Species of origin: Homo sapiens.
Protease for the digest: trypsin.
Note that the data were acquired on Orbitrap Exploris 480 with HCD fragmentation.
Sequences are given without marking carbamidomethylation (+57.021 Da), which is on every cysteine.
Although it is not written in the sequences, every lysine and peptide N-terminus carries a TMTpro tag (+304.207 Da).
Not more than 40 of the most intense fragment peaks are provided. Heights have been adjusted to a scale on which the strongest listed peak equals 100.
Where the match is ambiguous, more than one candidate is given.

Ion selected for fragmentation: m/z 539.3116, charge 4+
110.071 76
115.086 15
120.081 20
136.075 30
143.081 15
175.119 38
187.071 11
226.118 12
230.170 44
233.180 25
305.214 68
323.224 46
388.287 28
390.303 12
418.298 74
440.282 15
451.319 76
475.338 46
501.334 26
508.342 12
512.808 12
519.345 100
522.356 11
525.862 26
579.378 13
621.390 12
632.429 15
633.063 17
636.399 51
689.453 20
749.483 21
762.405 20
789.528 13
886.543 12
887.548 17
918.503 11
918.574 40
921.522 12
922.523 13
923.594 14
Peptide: LTIGEGQQHHLGGAK, 0.99
Mods: only the fixed ones; Monoisotopic mass: 2153.2202 Da; Precursor mass error: -1.4 ppm; Explained intensity: 52%; Bond coverage: 10 of 14; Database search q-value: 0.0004; Protein's organism: Homo sapiens; Precursor neutral mass: 2153.217 Da; Order not fixed by the main ion series: E5-H9
Matched peaks: 451.32 (y1) | 522.36 (y2) | 579.38 (y3) | 636.40 (y4) | 749.48 (y5) | 886.54 (y6) | 418.30 (b1) | 519.35 (b2) | 632.43 (b3) | 689.45 (b4) | 501.33 (b2-H2O) | 390.30 (a1) | 187.07 (internal GE) | 110.07 (Imm-H) | 305.21 (cleaved tag)